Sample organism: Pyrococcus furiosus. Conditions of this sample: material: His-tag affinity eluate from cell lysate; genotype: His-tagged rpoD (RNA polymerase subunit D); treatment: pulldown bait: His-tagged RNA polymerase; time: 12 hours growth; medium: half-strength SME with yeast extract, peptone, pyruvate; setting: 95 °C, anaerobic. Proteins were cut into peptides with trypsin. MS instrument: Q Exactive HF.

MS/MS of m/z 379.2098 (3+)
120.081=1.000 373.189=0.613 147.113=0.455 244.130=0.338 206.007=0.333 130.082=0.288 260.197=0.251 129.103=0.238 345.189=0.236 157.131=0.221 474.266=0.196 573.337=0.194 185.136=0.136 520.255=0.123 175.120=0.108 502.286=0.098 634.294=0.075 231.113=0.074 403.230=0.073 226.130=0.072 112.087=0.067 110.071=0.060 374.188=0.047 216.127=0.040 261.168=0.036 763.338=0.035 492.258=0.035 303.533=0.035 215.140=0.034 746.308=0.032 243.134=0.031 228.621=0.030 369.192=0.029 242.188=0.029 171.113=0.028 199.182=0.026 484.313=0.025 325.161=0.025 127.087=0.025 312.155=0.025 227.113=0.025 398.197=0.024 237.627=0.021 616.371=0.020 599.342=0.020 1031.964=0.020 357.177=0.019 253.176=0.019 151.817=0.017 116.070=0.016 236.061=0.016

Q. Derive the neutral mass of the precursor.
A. (m/z − 1.00728) × 3 = 1134.608 Da.

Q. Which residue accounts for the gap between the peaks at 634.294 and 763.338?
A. Measured gap 129.044 versus residue mass 129.043: a match to glutamate (E).

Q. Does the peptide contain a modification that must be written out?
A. No reportable modification.

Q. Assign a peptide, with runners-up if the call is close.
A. RSEFNEIIK
Confidence: 99%
Other possibilities: none close

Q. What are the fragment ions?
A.
m/z 112.087: imm. R-NH3
m/z 120.081: imm. F
m/z 129.103: y1-H2O
m/z 147.113: y1
m/z 215.140: internal EI-CO
m/z 226.130: b2-H2O
m/z 227.113: b2-NH3
m/z 242.188: y2-H2O
m/z 243.134: internal EI
m/z 260.197: y2
m/z 345.189: a3
m/z 357.177: internal NEI
m/z 484.313: y4-H2O
m/z 492.258: a4
m/z 520.255: b4
m/z 599.342: y5-NH3
m/z 616.371: y5
m/z 634.294: b5
m/z 746.308: b6-NH3
m/z 763.338: b6

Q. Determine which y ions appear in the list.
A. y1, y2 and y5.

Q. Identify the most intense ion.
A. The peak at m/z 120.081 is assigned to imm. F, which represents the immonium ion of phenylalanine.